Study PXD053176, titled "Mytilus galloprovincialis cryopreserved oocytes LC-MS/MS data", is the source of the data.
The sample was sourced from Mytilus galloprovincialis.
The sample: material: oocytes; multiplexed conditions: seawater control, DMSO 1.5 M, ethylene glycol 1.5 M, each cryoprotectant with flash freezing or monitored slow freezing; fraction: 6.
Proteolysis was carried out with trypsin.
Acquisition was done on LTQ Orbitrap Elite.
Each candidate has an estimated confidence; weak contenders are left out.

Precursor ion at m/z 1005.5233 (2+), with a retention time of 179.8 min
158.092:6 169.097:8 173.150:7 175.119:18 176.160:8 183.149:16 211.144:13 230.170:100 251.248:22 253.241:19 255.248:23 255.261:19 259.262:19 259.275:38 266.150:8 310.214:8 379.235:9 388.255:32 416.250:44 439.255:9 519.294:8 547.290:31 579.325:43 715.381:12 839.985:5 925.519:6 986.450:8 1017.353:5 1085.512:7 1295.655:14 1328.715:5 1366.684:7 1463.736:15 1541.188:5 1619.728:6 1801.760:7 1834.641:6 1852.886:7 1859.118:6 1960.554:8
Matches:
1. [TMT6plex]-WMPAPIVEYDAFSVR: very strong
Modifications: a TMT 6/10/11-plex tag on the N-terminus | Formula: C92[13C]4H141N20[15N]O24S | Precursor mass error: +1.8 ppm | Intensity explained: 60% | Bond coverage: 8 of 14 | Taxon: Mytilus galloprovincialis
Assigned peaks:
158.092 6 y1-NH3
169.097 8 unknown
173.150 7 unknown
175.119 18 y1
176.160 8 unknown
183.149 16 unknown
211.144 13 unknown
230.170 100 whole tag
251.248 22 unknown
253.241 19 unknown
255.248 23 unknown
255.261 19 unknown
259.262 19 unknown
259.275 38 unknown
266.150 8 PAP internal
310.214 8 PIV internal
379.235 9 PAPI internal
388.255 32 a1
416.250 44 b1
439.255 9 PIVE internal
519.294 8 a2
547.290 31 b2
579.325 43 y5
715.381 12 b4
839.985 5 unknown
925.519 6 b6
986.450 8 y8
1017.353 5 unknown
1085.512 7 y9
1295.655 14 y11
1328.715 5 unknown
1366.684 7 y12
1463.736 15 y13
1541.188 5 unknown
1619.728 6 unknown
1801.760 7 unknown
1834.641 6 unknown
1852.886 7 unknown
1859.118 6 unknown
1960.554 8 unknown